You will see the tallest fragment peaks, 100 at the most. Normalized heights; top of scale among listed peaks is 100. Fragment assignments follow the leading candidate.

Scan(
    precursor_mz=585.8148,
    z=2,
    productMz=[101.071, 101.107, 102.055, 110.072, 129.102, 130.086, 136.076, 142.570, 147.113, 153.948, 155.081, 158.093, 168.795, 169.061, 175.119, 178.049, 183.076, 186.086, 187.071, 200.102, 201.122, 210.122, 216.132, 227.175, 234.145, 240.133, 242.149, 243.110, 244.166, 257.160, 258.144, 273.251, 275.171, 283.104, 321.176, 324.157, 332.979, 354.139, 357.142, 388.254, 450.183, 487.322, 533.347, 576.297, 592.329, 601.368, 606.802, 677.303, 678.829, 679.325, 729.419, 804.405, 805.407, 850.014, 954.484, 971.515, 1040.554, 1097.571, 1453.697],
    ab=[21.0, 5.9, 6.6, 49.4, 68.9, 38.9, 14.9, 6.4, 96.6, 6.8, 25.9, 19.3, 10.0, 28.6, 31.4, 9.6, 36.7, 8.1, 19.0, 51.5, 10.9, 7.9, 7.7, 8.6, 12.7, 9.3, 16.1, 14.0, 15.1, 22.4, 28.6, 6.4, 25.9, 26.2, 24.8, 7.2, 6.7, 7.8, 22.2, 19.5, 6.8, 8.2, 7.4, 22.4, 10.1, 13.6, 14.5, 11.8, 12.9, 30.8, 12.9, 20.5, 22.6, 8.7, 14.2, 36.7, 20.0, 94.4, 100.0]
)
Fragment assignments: 147.113 [y1 +K] | 275.171 [y2 +Q] | 388.254 [y3 +I] | 487.322 [y4 +V] | 601.368 [y5 +N] | 729.419 [y6 +Q] | 971.515 [y8 +NQ] | 200.102 [b2 +AQ] | 129.102 [y1-H2O] | 130.086 [y1-NH3] | 257.160 [y2-H2O] | 258.144 [y2-NH3] | 954.484 [y8-NH3] | 183.076 [b2-NH3] | 101.071 [Imm-Q] | 101.107 [Imm-K]
Suggested sequence: AQNQQNVIQK (confidence 99%)
Formula: C48H83N17O17
Monoisotopic mass: 1169.6153 Da
Mass error: -0.2 ppm
Share of listed intensity explained: 38%
Backbone bonds with an ion: 7 of 9
Protein match: Polypeptide N-acetylgalactosaminyltransferase (galnt7, Q502M4)
Measured neutral mass: 1169.615 Da
Residues the ladder does not order: A1-Q2, N3-Q4

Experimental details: In terms of species, the sample is from Danio rerio. Sample conditions: material: larval heads. Enzymatic digestion was performed using trypsin. Data acquired on Q Exactive. These are deconvoluted peaks, so an ion of higher charge, the precursor included, can appear at its 1+ m/z.